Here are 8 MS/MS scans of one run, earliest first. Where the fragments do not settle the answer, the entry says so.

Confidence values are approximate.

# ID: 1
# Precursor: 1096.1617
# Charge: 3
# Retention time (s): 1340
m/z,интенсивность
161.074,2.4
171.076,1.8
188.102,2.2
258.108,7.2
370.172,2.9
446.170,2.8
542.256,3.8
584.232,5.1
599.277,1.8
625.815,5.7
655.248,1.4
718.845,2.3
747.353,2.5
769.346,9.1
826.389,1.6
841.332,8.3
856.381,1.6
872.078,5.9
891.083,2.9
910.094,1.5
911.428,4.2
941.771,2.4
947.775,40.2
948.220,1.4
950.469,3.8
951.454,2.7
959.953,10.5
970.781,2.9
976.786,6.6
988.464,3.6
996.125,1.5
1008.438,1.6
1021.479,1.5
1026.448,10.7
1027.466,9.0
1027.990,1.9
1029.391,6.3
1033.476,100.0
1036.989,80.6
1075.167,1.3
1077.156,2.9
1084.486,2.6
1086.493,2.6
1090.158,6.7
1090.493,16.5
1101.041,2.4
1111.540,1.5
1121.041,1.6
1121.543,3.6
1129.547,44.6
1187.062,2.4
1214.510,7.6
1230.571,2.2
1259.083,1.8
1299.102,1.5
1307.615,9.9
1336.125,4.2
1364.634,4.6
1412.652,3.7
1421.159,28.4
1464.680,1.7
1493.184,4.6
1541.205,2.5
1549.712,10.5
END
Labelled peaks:
a2: 161.07
internal P[+15.9949]G: 171.08
internal P[+15.9949]GS: 258.11
b5: 446.17
internal PGSDGK: 542.26
y13^2+: 625.82
b8-H2O: 655.25
y15^2+: 718.85
y17^2+: 826.39
y19^2+: 911.43
y10: 950.47
y20^2+: 959.95
y21^2+: 988.46
y22-H2O^2+: 1027.99
b12: 1029.39
y34^3+: 1033.48
y22^2+: 1036.99
y35^3+: 1077.16
precursor-H2O^3+: 1090.16
precursor-NH3^3+: 1090.49
y23^2+: 1101.04
y24-NH3^2+: 1121.04
y24-NH3^2+ isotope: 1121.54
y24^2+: 1129.55
y25^2+: 1187.06
b14: 1214.51
y26^2+: 1230.57
y27^2+: 1259.08
y28-NH3^2+: 1299.10
y28^2+: 1307.62
y29^2+: 1336.13
y30^2+: 1364.63
y31-NH3^2+: 1412.65
y31^2+: 1421.16
y32^2+: 1464.68
y33^2+: 1493.18
y34-NH3^2+: 1541.21
y34^2+: 1549.71
Shortlist:
1. GMP[+15.9949]GSP[+15.9949]GGPGSDGKPGPP[+15.9949]GSQGESGRP[+15.9949]GPP[+15.9949]GPSGPR (60%)

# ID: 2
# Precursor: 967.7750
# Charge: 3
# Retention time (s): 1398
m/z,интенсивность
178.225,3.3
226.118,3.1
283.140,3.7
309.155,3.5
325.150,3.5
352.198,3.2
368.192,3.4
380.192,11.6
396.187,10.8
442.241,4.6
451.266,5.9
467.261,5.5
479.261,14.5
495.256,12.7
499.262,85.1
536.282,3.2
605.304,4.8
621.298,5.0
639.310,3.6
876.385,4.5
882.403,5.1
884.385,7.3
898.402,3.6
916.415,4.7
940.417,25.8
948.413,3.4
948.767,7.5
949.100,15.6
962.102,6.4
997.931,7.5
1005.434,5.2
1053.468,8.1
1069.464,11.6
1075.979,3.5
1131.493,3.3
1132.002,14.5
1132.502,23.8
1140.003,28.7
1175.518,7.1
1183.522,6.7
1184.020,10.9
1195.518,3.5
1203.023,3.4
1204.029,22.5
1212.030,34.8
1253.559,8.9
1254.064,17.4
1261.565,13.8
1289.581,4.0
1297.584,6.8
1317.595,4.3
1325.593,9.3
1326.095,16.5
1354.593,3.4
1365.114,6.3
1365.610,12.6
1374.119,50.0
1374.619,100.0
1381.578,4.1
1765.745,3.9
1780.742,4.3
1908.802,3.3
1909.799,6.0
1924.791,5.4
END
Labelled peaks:
internal PGA: 226.12
b4: 309.16
internal GPP[+15.9949]G: 325.15
a5: 352.20
b5: 380.19
y4: 442.24
a6: 451.27
b6: 479.26
y5: 499.26
b7: 536.28
b8-H2O: 605.30
y18^2+: 884.39
y9: 898.40
y30^3+: 916.42
y20^2+: 948.41
y31^3+: 948.77
y31^3+ isotope: 949.10
precursor-NH3^3+: 962.10
y21^2+: 1005.43
y11: 1069.46
y24-NH3^2+: 1131.49
y24^2+: 1140.00
y25^2+: 1183.52
y25^2+ isotope: 1184.02
y26-H2O^2+: 1203.02
y26^2+: 1212.03
y27^2+: 1261.57
y29^2+: 1325.59
y29^2+ isotope: 1326.10
y30-H2O^2+: 1365.11
y30-NH3^2+: 1365.61
y30^2+: 1374.12
y30^2+ isotope: 1374.62
Shortlist:
1. GPPGAVGSP[+15.9949]GVNGAP[+15.9949]GEAGRDGNP[+15.9949]GNDGPP[+15.9949]GR (30%)
2. GPP[+15.9949]GAVGSPGVNGAP[+15.9949]GEAGRDGNP[+15.9949]GNDGPP[+15.9949]GR (5%)
Localization is not certain.

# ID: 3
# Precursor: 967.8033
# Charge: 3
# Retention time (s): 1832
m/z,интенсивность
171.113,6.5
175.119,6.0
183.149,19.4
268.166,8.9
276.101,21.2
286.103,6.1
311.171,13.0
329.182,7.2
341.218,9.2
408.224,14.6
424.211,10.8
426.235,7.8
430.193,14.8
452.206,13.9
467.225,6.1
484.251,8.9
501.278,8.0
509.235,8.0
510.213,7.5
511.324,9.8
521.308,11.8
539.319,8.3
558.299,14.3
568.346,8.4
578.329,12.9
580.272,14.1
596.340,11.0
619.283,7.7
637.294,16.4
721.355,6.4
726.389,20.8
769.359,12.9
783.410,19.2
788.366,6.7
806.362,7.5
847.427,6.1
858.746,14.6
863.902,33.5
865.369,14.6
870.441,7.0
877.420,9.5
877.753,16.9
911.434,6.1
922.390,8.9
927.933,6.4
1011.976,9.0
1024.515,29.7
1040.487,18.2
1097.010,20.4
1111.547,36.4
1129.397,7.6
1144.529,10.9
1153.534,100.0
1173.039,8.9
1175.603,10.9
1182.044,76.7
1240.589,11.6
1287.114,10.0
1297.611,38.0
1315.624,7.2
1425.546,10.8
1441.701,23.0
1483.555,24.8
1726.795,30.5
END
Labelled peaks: none
Shortlist: no peptide assigned

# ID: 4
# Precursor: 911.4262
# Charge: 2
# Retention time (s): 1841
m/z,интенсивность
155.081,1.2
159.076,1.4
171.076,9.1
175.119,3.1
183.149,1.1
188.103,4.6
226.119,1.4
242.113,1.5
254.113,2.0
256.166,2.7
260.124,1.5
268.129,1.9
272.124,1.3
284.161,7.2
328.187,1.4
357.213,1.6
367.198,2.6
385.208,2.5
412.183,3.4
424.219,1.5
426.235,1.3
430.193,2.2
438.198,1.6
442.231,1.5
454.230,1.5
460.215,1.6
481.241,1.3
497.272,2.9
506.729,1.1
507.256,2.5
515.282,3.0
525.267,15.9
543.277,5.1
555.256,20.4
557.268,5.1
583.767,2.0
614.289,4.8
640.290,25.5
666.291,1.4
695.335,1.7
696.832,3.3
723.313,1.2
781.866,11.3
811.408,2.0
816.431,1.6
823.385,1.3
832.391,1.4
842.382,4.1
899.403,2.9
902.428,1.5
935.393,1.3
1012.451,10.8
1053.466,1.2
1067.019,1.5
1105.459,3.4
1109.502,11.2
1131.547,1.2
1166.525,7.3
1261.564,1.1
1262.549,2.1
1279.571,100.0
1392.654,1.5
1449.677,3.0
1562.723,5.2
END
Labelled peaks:
internal GP: 155.08
b2: 159.08
internal P[+15.9949]G: 171.08
y1: 175.12
b3-H2O: 242.11
internal GTP[+15.9949]-H2O: 254.11
b3: 260.12
internal P[+15.9949]GP: 268.13
internal GTP[+15.9949]: 272.12
internal P[+15.9949]GL: 284.16
internal TP[+15.9949]GL: 385.21
b5-H2O: 412.18
b5: 430.19
internal P[+15.9949]GPP[+15.9949]G: 438.20
internal P[+15.9949]GLP[+15.9949]G: 454.23
y4: 460.22
y10^2+: 506.73
a6: 515.28
b6-H2O: 525.27
b6: 543.28
y11^2+: 555.26
y5: 557.27
y12^2+: 583.77
y6: 614.29
y13^2+: 640.29
b8-H2O: 695.34
y14^2+: 696.83
y16^2+: 781.87
y17-H2O^2+: 823.39
y17^2+: 832.39
y8: 842.38
y9: 899.40
precursor-H2O^2+: 902.43
y10: 1012.45
y11: 1109.50
y12: 1166.53
y13-H2O: 1261.56
y13-NH3: 1262.55
y13: 1279.57
y14: 1392.65
y15: 1449.68
y16: 1562.72
Shortlist:
1. TGTP[+15.9949]GLP[+15.9949]GPP[+15.9949]GPMGPP[+15.9949]GDR (75%)

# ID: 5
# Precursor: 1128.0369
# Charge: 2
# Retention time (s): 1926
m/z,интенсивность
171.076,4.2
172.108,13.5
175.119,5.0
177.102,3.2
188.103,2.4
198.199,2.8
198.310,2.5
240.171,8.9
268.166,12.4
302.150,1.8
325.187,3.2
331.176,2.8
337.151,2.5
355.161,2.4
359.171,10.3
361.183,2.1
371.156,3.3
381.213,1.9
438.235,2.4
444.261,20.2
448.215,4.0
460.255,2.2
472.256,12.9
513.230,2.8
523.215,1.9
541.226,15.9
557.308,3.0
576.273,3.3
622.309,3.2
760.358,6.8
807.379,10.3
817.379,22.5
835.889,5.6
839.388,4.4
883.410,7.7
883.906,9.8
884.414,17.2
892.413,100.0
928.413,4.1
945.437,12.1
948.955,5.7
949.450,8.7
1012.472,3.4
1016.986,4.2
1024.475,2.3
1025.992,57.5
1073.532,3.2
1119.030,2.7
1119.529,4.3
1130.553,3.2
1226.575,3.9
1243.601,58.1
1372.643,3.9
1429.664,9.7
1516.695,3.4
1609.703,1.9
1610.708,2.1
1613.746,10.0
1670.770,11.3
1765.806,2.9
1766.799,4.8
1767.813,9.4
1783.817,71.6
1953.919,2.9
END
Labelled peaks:
internal P[+15.9949]G: 171.08
y1: 175.12
a2: 177.10
internal PGL: 268.17
b3: 302.15
a4: 331.18
internal P[+15.9949]GPS: 355.16
b4: 359.17
y3: 361.18
internal PSGE: 371.16
internal PGLP[+15.9949]: 381.21
internal PGLP[+15.9949]G: 438.24
a5: 444.26
y4: 448.22
b5: 472.26
internal P[+15.9949]GPSGE: 541.23
y6: 576.27
y13^2+: 622.31
y8: 760.36
y17^2+: 807.38
y9: 817.38
y18^2+: 835.89
y19-H2O^2+: 883.41
y19-NH3^2+: 883.91
y19-NH3^2+ isotope: 884.41
y19^2+: 892.41
y10-NH3: 928.41
y10: 945.44
y20^2+: 948.96
y20^2+ isotope: 949.45
b11: 1012.47
y22-H2O^2+: 1016.99
y22^2+: 1025.99
y11: 1073.53
precursor-H2O^2+: 1119.03
precursor-NH3^2+: 1119.53
y12: 1130.55
y13-NH3: 1226.58
y13: 1243.60
y14: 1372.64
y15: 1429.66
y16: 1516.70
y17: 1613.75
y18: 1670.77
y19-H2O: 1765.81
y19-NH3: 1766.80
y19-NH3 isotope: 1767.81
y19: 1783.82
y21: 1953.92
Shortlist:
1. GFPGLP[+15.9949]GPSGEP[+15.9949]GKQGPSGASGER (90%)

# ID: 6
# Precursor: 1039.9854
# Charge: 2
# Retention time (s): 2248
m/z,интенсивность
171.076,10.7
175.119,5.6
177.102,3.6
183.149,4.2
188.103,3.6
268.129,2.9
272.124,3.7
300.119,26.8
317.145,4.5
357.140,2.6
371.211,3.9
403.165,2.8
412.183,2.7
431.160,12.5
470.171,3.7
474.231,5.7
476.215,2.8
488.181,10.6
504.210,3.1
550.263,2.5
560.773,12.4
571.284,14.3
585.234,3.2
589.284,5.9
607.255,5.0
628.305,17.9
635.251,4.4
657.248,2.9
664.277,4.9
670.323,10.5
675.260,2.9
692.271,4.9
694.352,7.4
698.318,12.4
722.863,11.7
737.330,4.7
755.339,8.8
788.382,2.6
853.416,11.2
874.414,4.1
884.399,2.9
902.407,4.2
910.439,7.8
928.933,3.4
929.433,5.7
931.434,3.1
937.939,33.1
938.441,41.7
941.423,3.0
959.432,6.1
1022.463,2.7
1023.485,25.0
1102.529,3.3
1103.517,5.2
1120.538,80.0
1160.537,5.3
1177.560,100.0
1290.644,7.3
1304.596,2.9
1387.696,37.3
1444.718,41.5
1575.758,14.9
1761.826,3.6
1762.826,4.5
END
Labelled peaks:
internal P[+15.9949]G: 171.08
y1: 175.12
a2: 177.10
internal GPP[+15.9949]: 268.13
internal P[+15.9949]GE: 300.12
internal P[+15.9949]GEM: 431.16
y4: 474.23
a5: 476.22
internal P[+15.9949]GEMG: 488.18
b5: 504.21
internal PP[+15.9949]GPQG: 550.26
y11^2+: 560.77
y5: 571.28
internal P[+15.9949]GEMGP: 585.23
y12^2+: 589.28
a6: 607.26
y6: 628.31
b6: 635.25
a7: 664.28
b7: 692.27
y14^2+: 694.35
y15^2+: 722.86
y16^2+: 788.38
y8: 853.42
a9: 874.41
b9-H2O: 884.40
b9: 902.41
y9: 910.44
y19-H2O^2+: 928.93
y19-NH3^2+: 929.43
a10: 931.43
y19^2+: 937.94
y19^2+ isotope: 938.44
b10-H2O: 941.42
b10: 959.43
y10: 1023.49
y11-H2O: 1102.53
y11-NH3: 1103.52
y11: 1120.54
y12-NH3: 1160.54
y12: 1177.56
y13: 1290.64
y14: 1387.70
y15: 1444.72
y16: 1575.76
y18: 1761.83
y18 isotope: 1762.83
Shortlist:
1. GFP[+15.9949]GEMGPIGPP[+15.9949]GPQGPP[+15.9949]GER (75%)

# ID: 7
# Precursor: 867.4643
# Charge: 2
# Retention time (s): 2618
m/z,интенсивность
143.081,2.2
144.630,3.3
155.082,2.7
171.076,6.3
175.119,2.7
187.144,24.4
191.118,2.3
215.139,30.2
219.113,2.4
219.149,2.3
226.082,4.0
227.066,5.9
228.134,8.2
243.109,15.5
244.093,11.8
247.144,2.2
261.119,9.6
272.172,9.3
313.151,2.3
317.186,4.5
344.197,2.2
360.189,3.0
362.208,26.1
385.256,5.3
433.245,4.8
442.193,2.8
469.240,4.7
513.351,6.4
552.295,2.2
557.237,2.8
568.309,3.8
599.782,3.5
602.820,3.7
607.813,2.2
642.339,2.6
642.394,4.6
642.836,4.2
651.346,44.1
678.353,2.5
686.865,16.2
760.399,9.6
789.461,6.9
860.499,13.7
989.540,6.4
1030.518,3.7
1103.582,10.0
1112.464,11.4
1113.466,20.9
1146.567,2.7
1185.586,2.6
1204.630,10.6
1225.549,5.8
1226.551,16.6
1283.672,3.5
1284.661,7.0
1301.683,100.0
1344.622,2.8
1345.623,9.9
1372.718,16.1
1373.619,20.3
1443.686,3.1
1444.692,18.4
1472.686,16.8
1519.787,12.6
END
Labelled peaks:
y1: 175.12
a2: 187.14
internal FA-CO: 191.12
b2: 215.14
internal FA: 219.11
internal NE-H2O: 226.08
internal NE: 244.09
y2: 272.17
internal PTN: 313.15
b3-H2O: 344.20
b3: 362.21
y3: 385.26
b4: 433.25
internal PTNE: 442.19
y4: 513.35
y9^2+: 552.30
y10^2+: 602.82
y11-H2O^2+: 642.34
y5: 642.39
y11-NH3^2+: 642.84
y11^2+: 651.35
y12-NH3^2+: 678.35
y12^2+: 686.87
y13^2+: 760.40
y6: 789.46
y7: 860.50
y8: 989.54
y9: 1103.58
y10: 1204.63
y11-H2O: 1283.67
y11-NH3: 1284.66
y11: 1301.68
y12: 1372.72
y13: 1519.79
Shortlist:
1. TLFAPTNEAFEKLPR (99%)

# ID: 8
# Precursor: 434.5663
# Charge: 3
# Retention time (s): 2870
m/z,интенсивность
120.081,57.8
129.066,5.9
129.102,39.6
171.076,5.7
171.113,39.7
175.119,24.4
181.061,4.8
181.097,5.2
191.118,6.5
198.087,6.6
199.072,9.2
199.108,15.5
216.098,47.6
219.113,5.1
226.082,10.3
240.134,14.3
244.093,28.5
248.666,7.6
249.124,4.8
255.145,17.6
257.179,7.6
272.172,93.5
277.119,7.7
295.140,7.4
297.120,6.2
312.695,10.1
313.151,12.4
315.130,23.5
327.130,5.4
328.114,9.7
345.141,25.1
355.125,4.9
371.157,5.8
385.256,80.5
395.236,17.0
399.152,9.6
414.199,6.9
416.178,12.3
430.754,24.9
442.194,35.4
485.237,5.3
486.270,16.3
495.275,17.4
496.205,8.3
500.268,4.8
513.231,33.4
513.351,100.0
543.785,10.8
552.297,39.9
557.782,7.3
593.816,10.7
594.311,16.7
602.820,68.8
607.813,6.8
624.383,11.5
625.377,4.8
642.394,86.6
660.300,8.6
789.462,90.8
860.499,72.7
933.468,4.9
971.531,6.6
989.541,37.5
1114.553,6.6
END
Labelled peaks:
immonium F: 120.08
a2: 171.11
y1: 175.12
b2-H2O: 181.10
internal AF-CO: 191.12
internal TN-H2O: 198.09
b2: 199.11
internal TN: 216.10
internal AF: 219.11
internal NE-H2O: 226.08
internal NE: 244.09
y4-NH3^2+: 248.67
internal FE-CO: 249.12
y2-NH3: 255.15
y4^2+: 257.18
y2: 272.17
internal FE: 277.12
b3-H2O: 295.14
internal NEA-H2O: 297.12
y5-H2O^2+: 312.70
b3: 313.15
internal NEA: 315.13
internal TNE-H2O: 327.13
internal TNE: 345.14
y3: 385.26
y6^2+: 395.24
a4: 414.20
internal TNEA: 416.18
y7^2+: 430.75
b4: 442.19
a5: 485.24
y8-H2O^2+: 486.27
y8^2+: 495.28
b5-NH3: 496.21
b5: 513.23
y4: 513.35
y9-NH3^2+: 543.79
y9^2+: 552.30
y10-H2O^2+: 593.82
y10-NH3^2+: 594.31
y10^2+: 602.82
y5-H2O: 624.38
y5: 642.39
b6: 660.30
y6: 789.46
y7: 860.50
y8-H2O: 971.53
y8: 989.54
Shortlist:
1. PTNEAFEKLPR (99%)

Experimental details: Species sampled: Homo sapiens. Enzymatic digestion was performed using trypsin. The spectra come from Orbitrap Fusion Lumos, and fragmentation was by HCD.